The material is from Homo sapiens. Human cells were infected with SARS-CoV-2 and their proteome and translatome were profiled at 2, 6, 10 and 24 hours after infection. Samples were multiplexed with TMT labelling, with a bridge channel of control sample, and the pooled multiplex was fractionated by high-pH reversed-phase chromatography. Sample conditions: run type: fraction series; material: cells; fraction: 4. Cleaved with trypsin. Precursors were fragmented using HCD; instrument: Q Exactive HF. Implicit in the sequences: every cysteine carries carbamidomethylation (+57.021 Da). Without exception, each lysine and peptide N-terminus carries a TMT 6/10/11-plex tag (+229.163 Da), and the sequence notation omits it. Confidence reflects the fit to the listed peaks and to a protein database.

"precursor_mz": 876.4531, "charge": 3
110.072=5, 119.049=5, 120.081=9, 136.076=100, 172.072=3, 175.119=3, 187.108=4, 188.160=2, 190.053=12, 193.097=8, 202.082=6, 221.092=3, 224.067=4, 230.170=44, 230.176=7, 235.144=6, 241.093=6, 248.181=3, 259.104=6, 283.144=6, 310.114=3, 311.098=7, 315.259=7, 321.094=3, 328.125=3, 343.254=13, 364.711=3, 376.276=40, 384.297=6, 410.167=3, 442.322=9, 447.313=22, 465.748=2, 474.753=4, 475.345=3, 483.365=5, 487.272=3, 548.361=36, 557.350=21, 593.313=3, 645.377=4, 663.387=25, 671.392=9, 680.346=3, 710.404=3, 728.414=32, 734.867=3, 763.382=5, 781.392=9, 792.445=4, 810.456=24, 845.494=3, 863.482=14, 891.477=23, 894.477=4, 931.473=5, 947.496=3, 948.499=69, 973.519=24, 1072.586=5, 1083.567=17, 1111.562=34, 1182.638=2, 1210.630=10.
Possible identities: {"IVDNGYGYVSNGSVYFDTAK": "near certain, 99%"}
Elemental formula: C114[13C]8H181N25[15N]2O37 | Monoisotopic mass: 2626.3321 Da | Precursor error: +2.1 ppm | Intensity explained: 83% | Cleavages seen: 16 of 19 | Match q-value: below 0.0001 | Species: Homo sapiens | Order taken from the database: S10-S13
Ions assigned: 120.081 = immonium F, 136.076 = immonium Y, 172.072 = NG internal, 187.108 = VS internal, 193.097 = GY-CO internal, 202.082 = SN internal, 221.092 = GY internal, 230.170 = intact tag, 241.093 = SNG-H2O internal, 259.104 = SNG internal, 315.259 = a1, 343.254 = b1, 376.276 = y1, 442.322 = b2, 447.313 = y2, 548.361 = y3, 557.350 = b3, 645.377 = y4-H2O, 663.387 = y4, 671.392 = b4, 710.404 = b5-H2O, 728.414 = b5, 792.445 = y5-H2O, 810.456 = y5, 863.482 = a6, 891.477 = b6, 931.473 = b7-NH3, 948.499 = b7, 973.519 = y6, 1072.586 = y7, 1083.567 = a8, 1111.562 = b8, 1182.638 = a9, 1210.630 = b9